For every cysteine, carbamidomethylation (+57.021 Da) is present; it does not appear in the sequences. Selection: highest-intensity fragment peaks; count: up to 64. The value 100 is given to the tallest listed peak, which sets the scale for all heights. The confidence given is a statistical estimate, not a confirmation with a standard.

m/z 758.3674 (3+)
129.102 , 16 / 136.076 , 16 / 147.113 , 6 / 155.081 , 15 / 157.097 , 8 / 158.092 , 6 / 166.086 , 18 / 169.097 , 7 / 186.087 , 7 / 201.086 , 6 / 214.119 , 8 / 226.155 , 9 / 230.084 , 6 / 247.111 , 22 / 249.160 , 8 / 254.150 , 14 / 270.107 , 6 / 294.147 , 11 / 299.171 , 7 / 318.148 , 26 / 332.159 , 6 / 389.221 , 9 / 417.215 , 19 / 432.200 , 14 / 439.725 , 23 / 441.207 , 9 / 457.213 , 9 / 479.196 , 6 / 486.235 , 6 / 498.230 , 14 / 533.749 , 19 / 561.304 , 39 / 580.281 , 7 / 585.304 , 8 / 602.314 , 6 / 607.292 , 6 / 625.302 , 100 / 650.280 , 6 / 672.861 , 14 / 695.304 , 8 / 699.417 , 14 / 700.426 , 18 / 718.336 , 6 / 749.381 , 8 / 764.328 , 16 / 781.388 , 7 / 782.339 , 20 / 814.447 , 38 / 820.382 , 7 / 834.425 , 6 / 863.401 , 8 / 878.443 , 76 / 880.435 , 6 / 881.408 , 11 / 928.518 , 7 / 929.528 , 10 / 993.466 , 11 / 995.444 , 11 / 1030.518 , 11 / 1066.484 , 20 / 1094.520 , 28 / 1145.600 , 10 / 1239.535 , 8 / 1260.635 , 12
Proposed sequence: VM[Oxidation]AVYDSVNAITDPGVPAYM[Oxidation]K
Estimated confidence: 0.99
Chemical formula: C100H157N23O33S2
Precursor mass error: +2.1 ppm
Explained intensity: 75%
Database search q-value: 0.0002
Measured neutral mass: 2272.080 Da
Peak annotations: 129.10 y1-18 | 136.08 imm Y | 147.11 y1 | 155.08 PG internal | 157.10 GV internal | 158.09 NA-28 internal | 169.10 PA internal | 186.09 NA internal | 214.12 VN internal | 247.11 b2 | 254.15 b3-64 | 270.11 DPG internal | 294.15 y2 | 299.17 NAI internal | 318.15 b3 | 332.16 PAY internal | 389.22 a4 | 417.22 b4 | 439.73 y8^2+ | 457.21 y3 | 479.20 PAYM[Oxidation] internal | 561.30 y5-64 | 580.28 b5 | 585.30 PGVPAY internal | 625.30 y5 | 695.30 b6 | 718.34 b7-64 | 764.33 b7-18 | 781.39 y7 | 782.34 b7 | 814.45 y8-64 | 863.40 b8-18 | 878.44 y8 | 881.41 b8 | 993.47 y9 | 995.44 b9 | 1030.52 y10-64 | 1066.48 b10 | 1094.52 y10 | 1260.64 y12-18

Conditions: Enzyme used for proteolysis: trypsin. Dissociation method: HCD.